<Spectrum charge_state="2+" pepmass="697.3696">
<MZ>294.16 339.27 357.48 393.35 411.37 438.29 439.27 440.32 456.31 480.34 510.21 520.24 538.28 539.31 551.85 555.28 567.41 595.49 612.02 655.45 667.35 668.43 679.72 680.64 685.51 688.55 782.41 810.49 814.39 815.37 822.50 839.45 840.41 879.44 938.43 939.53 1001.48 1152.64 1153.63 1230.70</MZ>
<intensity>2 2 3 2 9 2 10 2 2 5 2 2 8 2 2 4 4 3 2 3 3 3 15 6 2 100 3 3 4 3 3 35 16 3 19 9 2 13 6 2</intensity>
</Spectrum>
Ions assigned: y2+ = 294.16, b3-H2O+ = 339.27, y3+ = 393.35, y8-H2O++ = 411.37, b4-H2O+ = 438.29, b4-NH3+ = 439.27, b4-NH3+ 13C = 440.32, b4+ = 456.31, y4+ = 480.34, b5-NH3+ = 538.28, b5-NH3+ 13C = 539.31, b5+ = 555.28, y5+ = 567.41, b6-NH3+ = 595.49, y6+ = 668.43, parent-H2O++ = 688.55, y7+ = 782.41, b8-NH3+ = 810.49, y8-NH3+ = 822.50, y8+ = 839.45, y8+ 13C = 840.41, y9+ = 938.43, y9+ 13C = 939.53, b10+ = 1001.48, y11+ = 1152.64, y11+ 13C = 1153.63, b12-NH3+ = 1230.70
Top hit: QIDVVGNTSSVFK (0.99)
Chemical formula: C61H100N16O21
Theoretical neutral mass: 1392.7249 Da
Backbone bonds with an ion: 9 of 12
Measured neutral mass: 1392.725 Da
Residues whose order the peaks leave open: Q1-I2, D3-V4, F12-K13

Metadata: Species listed for the study: Bathymodiolus thermophilus and Bathymodiolus azoricus. Sample details: material: gill tissue. Protein digestion was performed with trypsin. The fragment scans are low resolution (about ±0.5 m/z).